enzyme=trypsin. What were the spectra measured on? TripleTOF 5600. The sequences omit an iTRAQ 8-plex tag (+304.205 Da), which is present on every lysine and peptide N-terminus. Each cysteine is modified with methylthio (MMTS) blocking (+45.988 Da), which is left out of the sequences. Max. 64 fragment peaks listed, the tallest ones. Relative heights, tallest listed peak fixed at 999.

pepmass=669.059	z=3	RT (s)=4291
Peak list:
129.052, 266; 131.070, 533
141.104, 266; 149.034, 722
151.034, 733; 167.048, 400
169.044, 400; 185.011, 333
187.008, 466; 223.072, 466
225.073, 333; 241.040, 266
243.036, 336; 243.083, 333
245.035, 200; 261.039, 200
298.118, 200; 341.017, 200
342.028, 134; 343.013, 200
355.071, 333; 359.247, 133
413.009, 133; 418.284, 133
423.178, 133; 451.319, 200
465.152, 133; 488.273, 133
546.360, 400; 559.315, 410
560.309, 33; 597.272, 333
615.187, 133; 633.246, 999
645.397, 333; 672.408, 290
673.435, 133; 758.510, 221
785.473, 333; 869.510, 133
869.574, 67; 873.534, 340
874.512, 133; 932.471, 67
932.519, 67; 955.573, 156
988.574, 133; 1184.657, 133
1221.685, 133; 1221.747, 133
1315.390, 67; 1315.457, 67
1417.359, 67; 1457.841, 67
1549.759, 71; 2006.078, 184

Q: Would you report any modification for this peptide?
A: Yes. Modification list: oxidation on M8.

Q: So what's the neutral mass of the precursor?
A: Neutral mass = 3 × (m/z − 1.00728) = 2004.155 Da.

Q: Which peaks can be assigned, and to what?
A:
359.25: y3
488.27: y4
546.36: b2
559.32: y5
672.41: y6
758.51: b4
785.47: y7
873.53: b5
932.52: y8

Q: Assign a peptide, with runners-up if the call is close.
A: IQVIDISM(+15.99)ILAEAIR
Posterior probability: 99%

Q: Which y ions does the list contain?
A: y3, y4, y5, y6, y7 and y8.

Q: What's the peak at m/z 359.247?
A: It is y3 at m/z 359.247: the last 3 residues (AIR), charge 1+.